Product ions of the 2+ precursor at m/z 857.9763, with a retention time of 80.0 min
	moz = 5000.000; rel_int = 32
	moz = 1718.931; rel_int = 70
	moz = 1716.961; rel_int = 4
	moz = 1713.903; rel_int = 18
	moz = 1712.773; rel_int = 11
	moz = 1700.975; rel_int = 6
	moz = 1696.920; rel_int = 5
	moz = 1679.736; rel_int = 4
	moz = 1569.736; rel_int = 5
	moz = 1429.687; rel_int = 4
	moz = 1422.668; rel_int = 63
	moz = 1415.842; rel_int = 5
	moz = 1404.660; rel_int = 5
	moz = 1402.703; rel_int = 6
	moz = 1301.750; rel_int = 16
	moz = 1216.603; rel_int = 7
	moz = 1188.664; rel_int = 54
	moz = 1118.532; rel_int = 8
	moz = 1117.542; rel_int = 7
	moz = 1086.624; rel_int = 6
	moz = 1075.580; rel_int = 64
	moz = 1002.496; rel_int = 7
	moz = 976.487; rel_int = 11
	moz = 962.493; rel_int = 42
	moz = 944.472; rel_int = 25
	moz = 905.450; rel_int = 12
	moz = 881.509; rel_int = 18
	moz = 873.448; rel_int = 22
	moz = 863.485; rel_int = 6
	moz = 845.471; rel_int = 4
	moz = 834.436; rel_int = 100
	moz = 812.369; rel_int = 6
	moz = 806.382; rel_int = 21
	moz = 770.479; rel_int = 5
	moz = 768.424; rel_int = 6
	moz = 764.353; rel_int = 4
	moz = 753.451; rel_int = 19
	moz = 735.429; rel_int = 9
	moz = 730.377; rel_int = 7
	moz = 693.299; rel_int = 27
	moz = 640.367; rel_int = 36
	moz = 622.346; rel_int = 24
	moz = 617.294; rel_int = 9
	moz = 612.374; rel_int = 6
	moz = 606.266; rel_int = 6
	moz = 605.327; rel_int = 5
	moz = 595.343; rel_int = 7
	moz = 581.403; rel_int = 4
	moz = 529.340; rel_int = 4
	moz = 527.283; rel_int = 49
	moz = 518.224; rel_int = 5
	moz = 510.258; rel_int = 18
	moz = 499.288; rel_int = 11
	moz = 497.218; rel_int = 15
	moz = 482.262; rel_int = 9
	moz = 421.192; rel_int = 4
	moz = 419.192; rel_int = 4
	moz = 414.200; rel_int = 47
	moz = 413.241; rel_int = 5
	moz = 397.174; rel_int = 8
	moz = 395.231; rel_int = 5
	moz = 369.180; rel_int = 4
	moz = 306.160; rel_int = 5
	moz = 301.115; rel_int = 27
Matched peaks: 301.115: b3, 395.231: y3, 397.174: b4-NH3, 413.241: int. GELI, 414.200: b4, 499.288: a5, 510.258: b5-NH3, 527.283: b5, 605.327: y6-NH3, 612.374: a6, 640.367: b6, 753.451: b7, 834.436: y8, 881.509: b8, 962.493: y9, 1075.580: y10, 1188.664: y11, 1301.750: y12
Proposed peptides:
1. NGELIILQPDGGIFTK (0.99)
Modifications: none | Chemical formula: C78H127N19O24 | Cleavages seen: 7 of 15

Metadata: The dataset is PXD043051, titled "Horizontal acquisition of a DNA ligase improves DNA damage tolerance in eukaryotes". The sample material stems from Adineta vaga. Sample conditions: material: whole animal soluble protein extract. Cleaved with trypsin. Note that the instrument was timsTOF Pro.